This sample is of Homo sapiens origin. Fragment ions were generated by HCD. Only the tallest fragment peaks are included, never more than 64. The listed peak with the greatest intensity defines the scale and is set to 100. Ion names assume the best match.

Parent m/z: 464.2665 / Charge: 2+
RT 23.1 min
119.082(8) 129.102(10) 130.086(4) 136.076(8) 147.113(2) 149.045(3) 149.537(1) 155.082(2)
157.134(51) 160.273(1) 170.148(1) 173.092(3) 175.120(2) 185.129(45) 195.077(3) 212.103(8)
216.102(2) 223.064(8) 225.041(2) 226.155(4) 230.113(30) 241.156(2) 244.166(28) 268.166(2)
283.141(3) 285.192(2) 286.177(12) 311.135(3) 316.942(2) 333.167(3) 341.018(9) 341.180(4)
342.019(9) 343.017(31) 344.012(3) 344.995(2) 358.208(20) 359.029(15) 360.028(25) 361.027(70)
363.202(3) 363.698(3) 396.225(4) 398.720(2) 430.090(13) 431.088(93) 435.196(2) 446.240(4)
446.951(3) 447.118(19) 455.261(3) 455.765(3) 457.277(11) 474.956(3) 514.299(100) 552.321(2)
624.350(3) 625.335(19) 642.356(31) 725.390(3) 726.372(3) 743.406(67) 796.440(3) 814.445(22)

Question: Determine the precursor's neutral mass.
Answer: 926.518 Da, from (m/z − 1.00728) × 2.

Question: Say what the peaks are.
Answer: 147.113 y(1), 244.166 y(2), 358.208 y(3), 457.277 y(4), 514.299 y(5), 642.356 y(6), 743.406 y(7), 814.445 y(8), 185.129 b(2), 286.177 b(3), 129.102 y(1)-H2O, 130.086 y(1)-NH3, 226.155 y(2)-H2O, 341.180 y(3)-NH3, 625.335 y(6)-NH3, 725.390 y(7)-H2O, 726.372 y(7)-NH3, 363.202 y(7)-H2O 2+, 796.440 y(8)-H2O, 398.720 y(8)-H2O 2+, 268.166 b(3)-H2O, 396.225 b(4)-H2O, 157.134 a(2), 455.261 precursor-H2O 2+, 155.082 internal-AT-H2O, 173.092 internal-AT, 212.103 internal-NP, 230.113 internal-TQ

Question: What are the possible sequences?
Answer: LATQGVNPK
Probability correct: 0.99

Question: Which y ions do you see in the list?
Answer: y1, y2, y3, y4, y5, y6, y7 and y8.